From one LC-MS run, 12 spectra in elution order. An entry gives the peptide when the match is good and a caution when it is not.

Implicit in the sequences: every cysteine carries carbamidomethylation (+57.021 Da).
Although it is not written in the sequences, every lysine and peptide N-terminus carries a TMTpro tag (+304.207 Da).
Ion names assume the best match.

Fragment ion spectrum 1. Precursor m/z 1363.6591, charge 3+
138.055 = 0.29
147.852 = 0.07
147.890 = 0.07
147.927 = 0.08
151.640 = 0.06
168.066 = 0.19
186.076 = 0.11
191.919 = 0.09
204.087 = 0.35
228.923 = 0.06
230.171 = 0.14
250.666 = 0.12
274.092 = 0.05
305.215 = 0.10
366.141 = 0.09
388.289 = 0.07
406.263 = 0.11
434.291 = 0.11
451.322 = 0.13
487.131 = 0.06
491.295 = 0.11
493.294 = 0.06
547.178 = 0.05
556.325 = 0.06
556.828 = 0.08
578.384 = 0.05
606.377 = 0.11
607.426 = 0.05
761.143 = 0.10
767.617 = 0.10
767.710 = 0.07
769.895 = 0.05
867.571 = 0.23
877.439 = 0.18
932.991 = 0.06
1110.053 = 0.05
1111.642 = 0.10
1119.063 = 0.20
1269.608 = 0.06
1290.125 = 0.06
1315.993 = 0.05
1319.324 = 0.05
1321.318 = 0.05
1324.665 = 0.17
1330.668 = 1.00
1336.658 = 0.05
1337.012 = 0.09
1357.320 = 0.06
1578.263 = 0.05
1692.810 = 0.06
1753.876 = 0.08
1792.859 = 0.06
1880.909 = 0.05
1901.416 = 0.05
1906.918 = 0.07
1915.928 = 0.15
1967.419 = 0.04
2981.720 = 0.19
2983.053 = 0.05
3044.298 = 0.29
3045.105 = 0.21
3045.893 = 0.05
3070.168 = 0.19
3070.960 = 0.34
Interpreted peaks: y1 (451.32); y2 (607.43); y4 (867.57); y4++ (434.29); y6 (1111.64); y6++ (556.33); b1 (406.26); b2 (493.29); b3 (606.38); b10 (1269.61); b12++ (932.99); b15++ (1119.06); y11-H3PO4++ (769.90); y13-H3PO4 (1753.88); y13-H3PO4++ (877.44); y25-H3PO4++ (1692.81); y27-H3PO4++ (1792.86); b15-H2O++ (1110.05); a3 (578.38); precursor-H3PO4+++ (1330.67); precursor-H2O+++ (1357.32); intact tag (305.22); y6++ iso1 (556.83)
Candidate peptides:
1. TSIGSSSSEEYKQEDSQGS(+79.97)GEDEDFIRK picked at isotope +1 (80%)
2. TSIGSSSSEEYKQEDS(+79.97)QGSGEDEDFIRK picked at isotope +1 (10%)

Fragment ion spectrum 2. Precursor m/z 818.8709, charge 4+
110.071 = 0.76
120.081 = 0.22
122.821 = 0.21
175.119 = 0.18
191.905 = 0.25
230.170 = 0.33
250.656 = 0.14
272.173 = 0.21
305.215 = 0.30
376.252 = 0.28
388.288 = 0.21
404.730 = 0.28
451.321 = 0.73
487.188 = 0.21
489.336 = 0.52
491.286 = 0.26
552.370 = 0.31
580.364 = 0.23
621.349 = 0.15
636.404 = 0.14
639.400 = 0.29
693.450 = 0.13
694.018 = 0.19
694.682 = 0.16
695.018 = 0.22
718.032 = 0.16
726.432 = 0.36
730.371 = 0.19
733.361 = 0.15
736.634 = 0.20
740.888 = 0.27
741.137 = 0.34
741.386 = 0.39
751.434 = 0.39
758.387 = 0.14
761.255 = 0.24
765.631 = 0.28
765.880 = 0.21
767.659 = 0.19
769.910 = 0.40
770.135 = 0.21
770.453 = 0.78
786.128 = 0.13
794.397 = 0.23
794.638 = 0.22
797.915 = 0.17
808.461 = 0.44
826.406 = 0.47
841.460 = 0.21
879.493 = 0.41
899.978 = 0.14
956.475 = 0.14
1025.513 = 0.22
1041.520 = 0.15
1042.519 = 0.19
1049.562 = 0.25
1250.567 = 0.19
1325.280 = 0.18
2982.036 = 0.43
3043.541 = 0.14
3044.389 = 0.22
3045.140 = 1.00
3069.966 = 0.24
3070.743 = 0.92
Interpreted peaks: y1 (451.32); y2 (552.37); y3 (639.40); y4 (726.43); y5 (841.46); b1 (376.25); b2 (489.34); b3 (636.40); b4 (751.43); b5 (808.46); b6 (879.49); y7-H3PO4 (1025.51); b8-H3PO4 (1049.56); Imm-H (110.07); Imm-F (120.08); intact tag (305.22)
Candidate peptides:
1. AIFDGAST(+79.97)PTHHLS(+79.97)LHS(+79.97)DDSSTK (55%)
2. AIFDGAST(+79.97)PT(+79.97)HHLSLHS(+79.97)DDSSTK (15%)
3. AIFDGAS(+79.97)TPTHHLS(+79.97)LHS(+79.97)DDSSTK (15%)
4. AIFDGASTPT(+79.97)HHLS(+79.97)LHS(+79.97)DDSSTK (5%)

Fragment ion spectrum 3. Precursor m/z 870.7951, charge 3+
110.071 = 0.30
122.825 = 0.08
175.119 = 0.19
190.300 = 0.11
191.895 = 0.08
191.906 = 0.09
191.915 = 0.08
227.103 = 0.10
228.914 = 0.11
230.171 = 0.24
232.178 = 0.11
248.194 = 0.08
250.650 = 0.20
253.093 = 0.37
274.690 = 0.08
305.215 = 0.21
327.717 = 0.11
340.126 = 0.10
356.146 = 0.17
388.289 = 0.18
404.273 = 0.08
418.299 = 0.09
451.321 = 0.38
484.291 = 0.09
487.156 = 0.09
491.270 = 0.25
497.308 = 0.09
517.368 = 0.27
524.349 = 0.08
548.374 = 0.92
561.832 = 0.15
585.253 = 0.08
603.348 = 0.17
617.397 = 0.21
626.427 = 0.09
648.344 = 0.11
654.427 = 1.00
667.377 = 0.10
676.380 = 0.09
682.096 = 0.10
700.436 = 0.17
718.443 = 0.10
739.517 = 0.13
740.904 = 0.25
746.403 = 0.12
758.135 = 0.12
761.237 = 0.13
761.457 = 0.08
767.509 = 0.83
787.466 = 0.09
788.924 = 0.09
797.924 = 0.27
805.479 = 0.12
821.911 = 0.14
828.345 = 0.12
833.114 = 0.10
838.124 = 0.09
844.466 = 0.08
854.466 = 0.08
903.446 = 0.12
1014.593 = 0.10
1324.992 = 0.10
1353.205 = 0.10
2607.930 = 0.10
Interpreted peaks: y1 (451.32); y2 (548.37); y2++ (274.69); y5 (903.45); b1 (418.30); b2 (517.37); b3 (654.43); b3++ (327.72); b4 (767.51); b6++ (497.31); b7++ (561.83); b9++ (676.38); b10++ (740.90); b11++ (797.92); b12++ (854.47); y3-H3PO4 (617.40); y4-H3PO4 (718.44); y5-H3PO4 (805.48); b8-H2O++ (603.35); b9-H2O++ (667.38); b11-H2O++ (788.92); a3 (626.43); a4 (739.52); int(PE) (227.10); int(PEE) (356.15); int(PEETQ) (585.25); Imm-H (110.07); intact tag (305.22)
Candidate peptides:
1. LVHIPEETQENISTS(+79.97)PK (98%)

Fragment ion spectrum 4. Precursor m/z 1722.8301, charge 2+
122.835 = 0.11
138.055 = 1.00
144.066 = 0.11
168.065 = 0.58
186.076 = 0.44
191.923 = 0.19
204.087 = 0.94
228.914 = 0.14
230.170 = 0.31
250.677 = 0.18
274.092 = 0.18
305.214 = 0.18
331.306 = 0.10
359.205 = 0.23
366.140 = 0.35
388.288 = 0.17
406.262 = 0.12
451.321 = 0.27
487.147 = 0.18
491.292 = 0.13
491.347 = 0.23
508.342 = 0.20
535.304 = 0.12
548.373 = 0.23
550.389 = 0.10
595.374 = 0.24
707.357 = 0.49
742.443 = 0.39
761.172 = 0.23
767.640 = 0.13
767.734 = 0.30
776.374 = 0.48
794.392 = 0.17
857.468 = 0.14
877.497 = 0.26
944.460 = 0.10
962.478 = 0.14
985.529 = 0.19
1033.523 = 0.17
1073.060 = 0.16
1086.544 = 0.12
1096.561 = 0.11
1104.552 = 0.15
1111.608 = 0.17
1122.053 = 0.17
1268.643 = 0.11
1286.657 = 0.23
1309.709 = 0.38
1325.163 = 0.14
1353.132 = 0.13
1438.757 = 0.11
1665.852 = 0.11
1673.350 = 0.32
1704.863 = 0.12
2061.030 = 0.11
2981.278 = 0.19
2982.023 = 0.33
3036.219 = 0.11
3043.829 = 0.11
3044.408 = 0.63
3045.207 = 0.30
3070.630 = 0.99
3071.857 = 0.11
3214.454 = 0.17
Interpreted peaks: y1 (451.32); y2 (508.34); y3 (595.37); y4 (742.44); y5 (857.47); y6 (985.53); y9 (1309.71); y10 (1438.76); y12 (1704.86); y15 (2061.03); b1 (406.26); b2 (535.30); b4 (707.36); b5 (794.39); b7 (962.48); b8 (1033.52); b9 (1104.55); y7-NH3 (1096.56); y17-H3PO4++ (1122.05); b5-H2O (776.37); b7-H2O (944.46); b9-H2O (1086.54); b11-H3PO4 (1286.66); intact tag (305.21)
Candidate peptides:
1. TEGDSPAAALS(+79.97)PQMHQ(+0.98)EPVQQDFSGK (80%)
2. TEGDSPAAALS(+79.97)PQMHQEPVQQDFSGK picked at isotope +1 (5%)

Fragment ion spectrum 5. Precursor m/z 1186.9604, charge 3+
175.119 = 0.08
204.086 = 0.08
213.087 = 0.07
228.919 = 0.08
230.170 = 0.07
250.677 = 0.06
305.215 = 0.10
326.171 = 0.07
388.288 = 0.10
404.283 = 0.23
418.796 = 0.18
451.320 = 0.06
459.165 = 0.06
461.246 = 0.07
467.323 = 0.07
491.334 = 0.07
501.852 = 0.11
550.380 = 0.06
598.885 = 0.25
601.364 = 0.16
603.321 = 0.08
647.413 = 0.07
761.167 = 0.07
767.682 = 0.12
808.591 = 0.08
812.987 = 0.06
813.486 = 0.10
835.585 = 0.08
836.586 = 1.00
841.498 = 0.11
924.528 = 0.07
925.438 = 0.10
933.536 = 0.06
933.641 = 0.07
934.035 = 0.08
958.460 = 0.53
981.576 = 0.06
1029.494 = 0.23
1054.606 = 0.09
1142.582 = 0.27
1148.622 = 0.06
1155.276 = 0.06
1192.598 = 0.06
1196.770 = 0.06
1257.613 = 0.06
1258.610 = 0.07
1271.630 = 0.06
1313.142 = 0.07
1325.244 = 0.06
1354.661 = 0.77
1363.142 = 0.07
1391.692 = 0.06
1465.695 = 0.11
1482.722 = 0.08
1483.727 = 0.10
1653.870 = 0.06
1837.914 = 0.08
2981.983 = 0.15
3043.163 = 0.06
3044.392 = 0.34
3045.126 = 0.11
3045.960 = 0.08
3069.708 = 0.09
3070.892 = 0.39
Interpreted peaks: y1 (175.12); y4 (461.25); y6 (603.32); y9 (958.46); y10 (1029.49); y11 (1142.58); y12 (1257.61); y13 (1354.66); y14 (1482.72); b1 (404.28); b2 (836.59); b2++ (418.80); b3 (933.64); b3++ (467.32); y14-NH3 (1465.70); y26-H3PO4++ (1313.14); b6-H3PO4 (1196.77); b6-H3PO4++ (598.89); b7-H3PO4++ (647.41); b10-H3PO4++ (812.99); b11-H3PO4++ (841.50); b13-H3PO4++ (933.54); a2 (808.59); int(PD) (213.09); int(PDL) (326.17); int(PPPS(+79.97)) (459.17); intact tag (305.22); b10-H3PO4++ iso1 (813.49); b13-H3PO4++ iso1 (934.04); y12 iso1 (1258.61); y14 iso1 (1483.73)
Candidate peptides:
1. VKPPPS(+79.97)PTTEGPSLQPDLAPEEAAGTQR (99%)

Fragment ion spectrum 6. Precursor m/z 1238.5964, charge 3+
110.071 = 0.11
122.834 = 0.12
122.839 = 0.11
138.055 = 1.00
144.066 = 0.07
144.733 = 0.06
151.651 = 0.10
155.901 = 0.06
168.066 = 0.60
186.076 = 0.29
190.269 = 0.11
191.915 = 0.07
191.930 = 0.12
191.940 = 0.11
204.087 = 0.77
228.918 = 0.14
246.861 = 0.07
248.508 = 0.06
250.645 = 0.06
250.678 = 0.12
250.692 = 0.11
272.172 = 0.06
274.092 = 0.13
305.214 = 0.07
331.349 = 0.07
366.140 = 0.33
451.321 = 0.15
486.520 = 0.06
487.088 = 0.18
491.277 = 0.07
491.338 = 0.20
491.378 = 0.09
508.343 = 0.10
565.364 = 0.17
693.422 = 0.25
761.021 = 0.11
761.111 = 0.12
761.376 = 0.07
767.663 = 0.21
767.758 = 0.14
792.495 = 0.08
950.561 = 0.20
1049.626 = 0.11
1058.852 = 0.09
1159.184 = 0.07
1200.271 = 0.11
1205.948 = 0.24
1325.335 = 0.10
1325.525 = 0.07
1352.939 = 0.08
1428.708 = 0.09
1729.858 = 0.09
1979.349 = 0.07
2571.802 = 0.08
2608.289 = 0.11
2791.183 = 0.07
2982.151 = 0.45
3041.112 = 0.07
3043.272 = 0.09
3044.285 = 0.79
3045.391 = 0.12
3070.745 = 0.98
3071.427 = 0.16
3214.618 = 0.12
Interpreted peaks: y1 (451.32); y2 (508.34); y3 (565.36); y5 (693.42); y6 (792.50); y8 (950.56); y9 (1049.63); Imm-H (110.07); intact tag (305.21)
Candidate peptides:
1. STSVS(+79.97)GEIYTLEHNDGSQSDTAVGTVGAGGK picked at isotope +1 (15%)
2. STS(+79.97)VSGEIYTLEHNDGSQSDTAVGTVGAGGK picked at isotope +1 (10%)
3. S(+79.97)TSVSGEIYTLEHNDGSQSDTAVGTVGAGGK picked at isotope +1 (5%)
4. ST(+79.97)SVSGEIYTLEHNDGSQSDTAVGTVGAGGK picked at isotope +1 (5%)

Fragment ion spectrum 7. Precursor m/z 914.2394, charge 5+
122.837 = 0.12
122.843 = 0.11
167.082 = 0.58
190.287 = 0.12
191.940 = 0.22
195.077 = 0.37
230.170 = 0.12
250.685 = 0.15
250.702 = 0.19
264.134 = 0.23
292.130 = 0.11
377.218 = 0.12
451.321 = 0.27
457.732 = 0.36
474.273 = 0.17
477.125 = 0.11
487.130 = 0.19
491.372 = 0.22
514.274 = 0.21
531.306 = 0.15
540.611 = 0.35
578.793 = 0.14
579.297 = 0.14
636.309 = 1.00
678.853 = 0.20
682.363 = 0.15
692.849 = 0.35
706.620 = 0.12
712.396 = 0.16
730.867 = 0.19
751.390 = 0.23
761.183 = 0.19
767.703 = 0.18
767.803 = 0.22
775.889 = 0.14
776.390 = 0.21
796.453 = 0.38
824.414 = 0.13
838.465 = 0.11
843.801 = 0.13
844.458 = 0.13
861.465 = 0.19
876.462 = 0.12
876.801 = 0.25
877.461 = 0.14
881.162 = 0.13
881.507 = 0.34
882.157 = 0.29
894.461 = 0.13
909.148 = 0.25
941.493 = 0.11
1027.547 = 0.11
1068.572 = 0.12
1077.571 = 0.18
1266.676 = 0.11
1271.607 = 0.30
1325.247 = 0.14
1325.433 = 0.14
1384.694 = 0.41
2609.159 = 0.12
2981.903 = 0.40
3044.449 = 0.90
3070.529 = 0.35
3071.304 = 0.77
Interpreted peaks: y1 (451.32); y13++ (1077.57); b5++ (457.73); b6 (1027.55); b6++ (514.27); b7++ (578.79); b8 (1271.61); b8++ (636.31); b9 (1384.69); b9++ (692.85); b11-H3PO4++ (775.89); b12-H3PO4++ (824.41); b7++ iso1 (579.30); b11-H3PO4++ iso1 (776.39)
Candidate peptides:
1. EVHDELEDLPS(+79.97)PPPPLS(+79.97)PPPTTS(+79.97)PHKQTEDK (50%)
2. EVHDELEDLPS(+79.97)PPPPLSPPPTT(+79.97)S(+79.97)PHKQTEDK (10%)
3. EVHDELEDLPS(+79.97)PPPPLS(+79.97)PPPTT(+79.97)SPHKQTEDK (5%)
4. EVHDELEDLPS(+79.97)PPPPLSPPPT(+79.97)TS(+79.97)PHKQTEDK (5%)

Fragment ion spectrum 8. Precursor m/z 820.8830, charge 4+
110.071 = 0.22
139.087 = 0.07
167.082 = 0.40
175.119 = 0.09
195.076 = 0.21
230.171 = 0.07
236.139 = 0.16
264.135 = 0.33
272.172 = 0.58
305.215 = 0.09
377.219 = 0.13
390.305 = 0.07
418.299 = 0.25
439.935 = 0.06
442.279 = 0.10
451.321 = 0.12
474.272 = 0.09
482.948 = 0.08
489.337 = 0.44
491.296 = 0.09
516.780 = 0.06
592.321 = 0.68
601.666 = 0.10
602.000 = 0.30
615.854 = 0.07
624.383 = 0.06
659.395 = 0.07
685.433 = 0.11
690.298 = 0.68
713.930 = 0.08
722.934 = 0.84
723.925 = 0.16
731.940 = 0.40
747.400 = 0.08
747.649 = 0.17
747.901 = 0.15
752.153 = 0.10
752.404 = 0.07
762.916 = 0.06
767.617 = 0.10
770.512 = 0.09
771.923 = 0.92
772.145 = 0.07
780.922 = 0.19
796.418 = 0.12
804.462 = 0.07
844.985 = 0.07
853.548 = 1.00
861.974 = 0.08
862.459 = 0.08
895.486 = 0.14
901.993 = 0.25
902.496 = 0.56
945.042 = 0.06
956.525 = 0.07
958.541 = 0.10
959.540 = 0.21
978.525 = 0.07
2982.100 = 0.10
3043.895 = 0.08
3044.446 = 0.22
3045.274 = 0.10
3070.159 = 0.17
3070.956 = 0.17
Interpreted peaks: y1 (175.12); y4 (442.28); b4 (796.42); b5 (895.49); b6++ (516.78); y6-H3PO4 (624.38); Imm-H (110.07); intact tag (305.22)
Candidate peptides:
1. EFSQVHGS(+79.97)ISDCKLS(+79.97)DIS(+79.97)PIGR (20%)
2. EFSQVHGSIS(+79.97)DCKLS(+79.97)DIS(+79.97)PIGR (15%)
3. EFSQVHGS(+79.97)IS(+79.97)DCKLSDIS(+79.97)PIGR (10%)

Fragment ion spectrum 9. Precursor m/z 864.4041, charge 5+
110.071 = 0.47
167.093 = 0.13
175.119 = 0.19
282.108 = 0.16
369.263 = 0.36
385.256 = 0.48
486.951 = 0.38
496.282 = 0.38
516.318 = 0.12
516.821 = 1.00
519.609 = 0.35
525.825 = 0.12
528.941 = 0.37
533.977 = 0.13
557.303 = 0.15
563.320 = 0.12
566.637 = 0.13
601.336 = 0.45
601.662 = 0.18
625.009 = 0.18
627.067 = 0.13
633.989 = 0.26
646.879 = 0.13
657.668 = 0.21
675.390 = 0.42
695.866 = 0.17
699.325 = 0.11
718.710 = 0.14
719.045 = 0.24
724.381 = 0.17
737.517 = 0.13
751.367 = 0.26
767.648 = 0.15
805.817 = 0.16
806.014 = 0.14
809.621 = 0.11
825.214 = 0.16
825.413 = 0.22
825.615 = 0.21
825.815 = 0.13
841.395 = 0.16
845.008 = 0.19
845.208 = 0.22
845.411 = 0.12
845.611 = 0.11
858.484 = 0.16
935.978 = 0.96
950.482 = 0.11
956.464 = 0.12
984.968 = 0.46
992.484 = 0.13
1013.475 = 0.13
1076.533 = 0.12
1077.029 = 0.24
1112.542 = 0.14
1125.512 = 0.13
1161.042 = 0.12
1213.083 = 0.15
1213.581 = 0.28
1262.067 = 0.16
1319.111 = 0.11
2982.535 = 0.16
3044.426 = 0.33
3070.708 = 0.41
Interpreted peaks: y1 (175.12); y3 (385.26); y5 (699.33); y8 (956.46); y17++ (984.97); b1 (737.52); b1++ (369.26); b6++ (695.87); b7++ (724.38); b8+++ (528.94); b9+++ (566.64); b11++ (950.48); b11+++ (633.99); b12+++ (657.67); y8-H3PO4 (858.48); y17-H3PO4++ (935.98); y20-H3PO4++ (1125.51); y21-H3PO4++ (1161.04); y23-H3PO4++ (1262.07); b4-H3PO4++ (516.82); b6-H3PO4++ (646.88); b7-H3PO4++ (675.39); Imm-H (110.07)
Candidate peptides:
1. KPES(+79.97)PYGHLSDAPDS(+79.97)PRPVMTSEDSGLFS(+79.97)PIR (90%)

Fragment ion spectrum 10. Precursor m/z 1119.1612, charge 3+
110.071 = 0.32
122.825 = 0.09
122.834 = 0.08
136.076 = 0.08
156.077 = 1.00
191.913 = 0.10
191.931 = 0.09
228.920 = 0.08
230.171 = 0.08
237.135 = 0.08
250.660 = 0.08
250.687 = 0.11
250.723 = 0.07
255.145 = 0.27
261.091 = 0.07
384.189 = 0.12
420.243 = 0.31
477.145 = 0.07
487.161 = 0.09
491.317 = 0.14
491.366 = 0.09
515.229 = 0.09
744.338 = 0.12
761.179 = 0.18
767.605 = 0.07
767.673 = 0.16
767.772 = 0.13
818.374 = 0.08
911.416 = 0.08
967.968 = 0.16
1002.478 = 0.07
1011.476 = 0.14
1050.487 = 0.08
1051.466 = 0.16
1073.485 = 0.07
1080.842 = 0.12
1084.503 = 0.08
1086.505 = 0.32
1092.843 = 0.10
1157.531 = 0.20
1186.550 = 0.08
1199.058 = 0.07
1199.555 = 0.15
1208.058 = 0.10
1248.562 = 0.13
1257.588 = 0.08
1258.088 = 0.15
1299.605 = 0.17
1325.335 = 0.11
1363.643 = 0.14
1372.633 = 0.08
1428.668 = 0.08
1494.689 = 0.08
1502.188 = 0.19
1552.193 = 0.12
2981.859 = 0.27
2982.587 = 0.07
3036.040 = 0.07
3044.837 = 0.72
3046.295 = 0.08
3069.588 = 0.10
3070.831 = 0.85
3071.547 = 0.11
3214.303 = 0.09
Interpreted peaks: y1 (156.08); y2 (255.15); y3 (384.19); y4 (515.23); y6 (744.34); y9 (1073.49); b1 (420.24); y2-H2O (237.14); b8-H3PO4 (1050.49); b13-H3PO4++ (818.37); b15-H3PO4++ (911.42); b16-H3PO4++ (967.97); b17-H3PO4++ (1011.48); b17-H2O++ (1051.47); b19-H3PO4++ (1157.53); b20-H3PO4++ (1208.06); b21-H3PO4++ (1257.59); b25-H3PO4++ (1502.19); precursor-H3PO4+++ (1086.51); Imm-H (110.07); Imm-Y (136.08); b21-H3PO4++ iso1 (1258.09)
Candidate peptides:
1. DWGS(+79.97)SSGSQGREDSVLSYETVTQMEVH (40%)
2. DWGSS(+79.97)SGSQGREDSVLSYETVTQMEVH (30%)
3. DWGSSS(+79.97)GSQGREDSVLSYETVTQMEVH (20%)
4. DWGSSSGS(+79.97)QGREDSVLSYETVTQMEVH (10%)

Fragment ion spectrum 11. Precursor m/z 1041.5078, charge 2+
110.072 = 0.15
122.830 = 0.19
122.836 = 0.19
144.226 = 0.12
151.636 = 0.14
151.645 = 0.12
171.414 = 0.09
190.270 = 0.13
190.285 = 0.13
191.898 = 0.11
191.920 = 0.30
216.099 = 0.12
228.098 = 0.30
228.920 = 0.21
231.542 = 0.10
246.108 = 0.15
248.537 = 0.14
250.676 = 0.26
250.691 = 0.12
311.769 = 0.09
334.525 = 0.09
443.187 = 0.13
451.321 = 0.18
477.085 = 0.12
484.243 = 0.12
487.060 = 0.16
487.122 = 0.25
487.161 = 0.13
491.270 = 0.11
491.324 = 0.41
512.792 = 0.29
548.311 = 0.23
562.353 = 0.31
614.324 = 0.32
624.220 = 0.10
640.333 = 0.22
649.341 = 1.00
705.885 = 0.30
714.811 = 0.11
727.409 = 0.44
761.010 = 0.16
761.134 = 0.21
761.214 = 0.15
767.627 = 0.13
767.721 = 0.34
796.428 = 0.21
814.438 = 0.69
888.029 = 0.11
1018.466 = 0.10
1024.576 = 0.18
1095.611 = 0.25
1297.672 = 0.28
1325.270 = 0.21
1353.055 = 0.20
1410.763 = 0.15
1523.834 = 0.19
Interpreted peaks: b3 (614.32); b4 (727.41); b5 (814.44); b7 (1024.58); b8 (1095.61); b8++ (548.31); b10 (1297.67); b10++ (649.34); b11 (1410.76); b11++ (705.89); b12 (1523.83); y3-H3PO4 (246.11); b5-H2O (796.43); b10-H2O++ (640.33); int(TN) (216.10); int(PLASD) (484.24); Imm-H (110.07)
Candidate peptides:
1. GHDLSPLASDILTNTS(+79.97)G (45%)
2. GHDLSPLASDILTNT(+79.97)SG (40%)
3. GHDLSPLASDILT(+79.97)NTSG (15%)

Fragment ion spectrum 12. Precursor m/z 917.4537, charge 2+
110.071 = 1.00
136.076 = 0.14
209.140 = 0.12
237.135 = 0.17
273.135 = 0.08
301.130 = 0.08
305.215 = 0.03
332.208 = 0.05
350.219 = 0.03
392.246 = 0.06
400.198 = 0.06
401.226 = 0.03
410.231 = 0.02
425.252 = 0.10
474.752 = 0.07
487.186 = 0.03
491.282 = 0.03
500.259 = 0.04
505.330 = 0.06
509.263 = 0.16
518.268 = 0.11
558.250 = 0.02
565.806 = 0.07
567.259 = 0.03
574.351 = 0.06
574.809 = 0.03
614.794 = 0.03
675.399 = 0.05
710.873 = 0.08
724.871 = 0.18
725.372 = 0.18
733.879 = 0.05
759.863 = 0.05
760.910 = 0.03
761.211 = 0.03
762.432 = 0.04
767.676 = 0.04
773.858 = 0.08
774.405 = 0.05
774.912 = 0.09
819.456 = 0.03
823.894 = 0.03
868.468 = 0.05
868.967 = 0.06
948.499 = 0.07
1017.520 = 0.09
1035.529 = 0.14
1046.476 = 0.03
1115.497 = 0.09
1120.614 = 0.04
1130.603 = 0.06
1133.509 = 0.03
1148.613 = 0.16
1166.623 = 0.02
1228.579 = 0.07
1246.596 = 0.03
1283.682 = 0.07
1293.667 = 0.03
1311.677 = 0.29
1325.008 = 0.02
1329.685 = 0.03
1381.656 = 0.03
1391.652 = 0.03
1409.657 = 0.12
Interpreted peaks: y4 (425.25); b1 (392.25); b2 (505.33); b7 (1046.48); b8 (1133.51); b9 (1246.60); b10 (1409.66); b11++ (773.86); b3-H3PO4 (574.35); b4-H3PO4 (675.40); b5-H3PO4 (762.43); b6-H3PO4 (819.46); b7-H3PO4 (948.50); b8-H3PO4 (1035.53); b8-H2O (1115.50); b9-H3PO4 (1148.61); b9-H2O (1228.58); b10-H3PO4 (1311.68); b10-H2O (1391.65); b11-H3PO4++ (724.87); b12-H3PO4++ (774.41); a10 (1381.66); precursor-H3PO4++ (868.47); int(HV-CO) (209.14); int(HV) (237.14); int(YH-CO) (273.14); int(YH) (301.13); int(HVL) (350.22); int(YHV) (400.20); Imm-H (110.07); Imm-Y (136.08); intact tag (305.22); b11-H3PO4++ iso1 (725.37); precursor-H3PO4++ iso1 (868.97)
Candidate peptides:
1. SLS(+79.97)TSGESLYHVLG (80%)
2. SLSTS(+79.97)GESLYHVLG (10%)
3. SLST(+79.97)SGESLYHVLG (10%)

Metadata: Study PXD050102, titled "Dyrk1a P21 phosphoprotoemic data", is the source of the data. Biological source: Mus musculus. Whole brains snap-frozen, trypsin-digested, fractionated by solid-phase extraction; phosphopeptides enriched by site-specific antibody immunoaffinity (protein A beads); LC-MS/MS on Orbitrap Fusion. Sample details: material: whole brain; time: postnatal day 21; extract: phosphopeptide immunoaffinity enrichment. Digestion: trypsin. Acquisition details: instrument Orbitrap Fusion, fragmentation HCD.